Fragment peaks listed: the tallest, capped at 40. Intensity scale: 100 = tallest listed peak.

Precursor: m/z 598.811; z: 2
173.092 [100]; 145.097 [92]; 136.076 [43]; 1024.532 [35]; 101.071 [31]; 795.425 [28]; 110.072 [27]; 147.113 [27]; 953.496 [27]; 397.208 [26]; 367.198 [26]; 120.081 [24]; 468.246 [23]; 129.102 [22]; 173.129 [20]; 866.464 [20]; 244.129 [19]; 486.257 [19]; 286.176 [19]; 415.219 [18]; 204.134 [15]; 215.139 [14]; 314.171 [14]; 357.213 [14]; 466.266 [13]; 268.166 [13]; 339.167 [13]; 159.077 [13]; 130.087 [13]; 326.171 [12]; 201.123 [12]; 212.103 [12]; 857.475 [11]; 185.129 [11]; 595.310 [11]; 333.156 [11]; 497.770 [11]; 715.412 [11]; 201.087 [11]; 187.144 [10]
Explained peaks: 129.102 -> y1-H2O | 130.087 -> y1-NH3 | 136.076 -> imm. Y | 145.097 -> a2 | 147.113 -> y1 | 159.077 -> internal AS | 173.092 -> b2 | 173.129 -> internal SL-CO | 201.123 -> internal SL | 204.134 -> y2 | 244.129 -> b3 | 367.198 -> y3 | 466.266 -> y4 | 468.246 -> y9-H2O(2+) | 595.310 -> y5 | 795.425 -> y7 | 866.464 -> y8 | 953.496 -> y9 | 1024.532 -> y10
Call: TAASASLEVYGK, probability 0.99
Elemental formula: C52H85N13O19 | Share of listed intensity explained: 63% | Cleavages seen: 9 of 11 | Protein match: Ammonium transporter Rh type C (RHCG, Q9UBD6) | Residues the ladder does not order: T1-A2, S6-L7

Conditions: Source organism: Homo sapiens. Conditions of this sample: material: saliva; clinical group: healthy; fraction: 8. Precursors were fragmented using HCD.